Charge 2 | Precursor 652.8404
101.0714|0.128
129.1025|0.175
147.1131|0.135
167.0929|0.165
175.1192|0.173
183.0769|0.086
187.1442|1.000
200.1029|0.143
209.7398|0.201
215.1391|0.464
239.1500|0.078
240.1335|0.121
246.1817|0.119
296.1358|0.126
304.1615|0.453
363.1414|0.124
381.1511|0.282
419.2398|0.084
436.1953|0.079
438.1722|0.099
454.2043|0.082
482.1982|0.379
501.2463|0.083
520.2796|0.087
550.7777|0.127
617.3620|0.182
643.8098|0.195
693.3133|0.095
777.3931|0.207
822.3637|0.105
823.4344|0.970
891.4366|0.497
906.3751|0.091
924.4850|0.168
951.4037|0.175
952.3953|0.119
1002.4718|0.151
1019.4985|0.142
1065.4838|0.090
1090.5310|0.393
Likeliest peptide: TLAQNC[Carbamidomethyl]GTNVVK, confident, 99%
Modified residues: carbamidomethylation on C6; Chemical formula: C53H93N17O19S; Theoretical neutral mass: 1303.6554 Da; Cleavages seen: 7 of 11; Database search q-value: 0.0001; Protein: T-complex protein 1 subunit gamma (TGGT1_205440, A0A125YIY0); Measured neutral mass: 1303.666 Da; Stretches of unproven order: T1-L2, G7-V10
Peaks accounted for: 101.0714 = imm. Q; 129.1025 = y1-H2O+; 147.1131 = y1+; 187.1442 = a2+; 215.1391 = b2+; 246.1817 = y2+; 501.2463 = y9-H2O++; 617.3620 = y6+; 777.3931 = y7+; 891.4366 = y8+; 1002.4718 = y9-NH3+; 1019.4985 = y9+; 1090.5310 = y10+

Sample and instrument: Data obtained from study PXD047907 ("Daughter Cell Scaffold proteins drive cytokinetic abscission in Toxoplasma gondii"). Sample species: Toxoplasma gondii GT1. Tachyzoite lysates immunoprecipitated with anti-HA (Protein A beads); inputs urea/trypsin digested, IPs digested with iST kit (Trypsin/LysC); nanoLC C18 90 min gradient on Q Exactive HF, DDA top20 HCD. Conditions of this sample: material: tachyzoites. The digest was prepared with trypsin.